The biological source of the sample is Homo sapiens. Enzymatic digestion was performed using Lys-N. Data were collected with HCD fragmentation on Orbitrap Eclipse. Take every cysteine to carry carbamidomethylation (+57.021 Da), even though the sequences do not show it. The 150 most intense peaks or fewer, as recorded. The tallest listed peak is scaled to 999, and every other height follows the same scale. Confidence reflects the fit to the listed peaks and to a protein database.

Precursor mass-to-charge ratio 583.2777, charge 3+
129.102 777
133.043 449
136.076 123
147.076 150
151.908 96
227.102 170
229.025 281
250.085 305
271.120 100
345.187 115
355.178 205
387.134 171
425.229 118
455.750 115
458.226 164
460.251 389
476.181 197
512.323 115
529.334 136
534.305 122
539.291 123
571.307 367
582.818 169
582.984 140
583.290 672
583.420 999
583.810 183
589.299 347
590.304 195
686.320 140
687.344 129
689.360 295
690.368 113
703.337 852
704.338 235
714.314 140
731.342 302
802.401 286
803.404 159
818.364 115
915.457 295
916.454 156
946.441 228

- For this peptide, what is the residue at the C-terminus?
  Glutamate, written E.

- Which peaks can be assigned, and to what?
  133.04 = immonium C(cam) | 458.23 = b4 | 460.25 = y4 | 571.31 = b5 | 589.30 = y5 | 590.30 = y5 isotope | 686.32 = y6-NH3 | 703.34 = y6 | 704.34 = y6 isotope | 714.31 = b6-NH3 | 731.34 = b6 | 802.40 = y7 | 803.40 = y7 isotope | 818.36 = b7 | 946.44 = b8

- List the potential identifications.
  KAEELCSQVNEGVRE, probability 0.99

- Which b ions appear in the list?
  b4, b5, b6, b7 and b8.

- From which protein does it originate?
  Intersectin-1 (ITSN1, Q15811), residues 1412 to 1426.

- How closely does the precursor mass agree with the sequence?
  Calculation gives m/z 583.2808, hence an error of -5.4 ppm.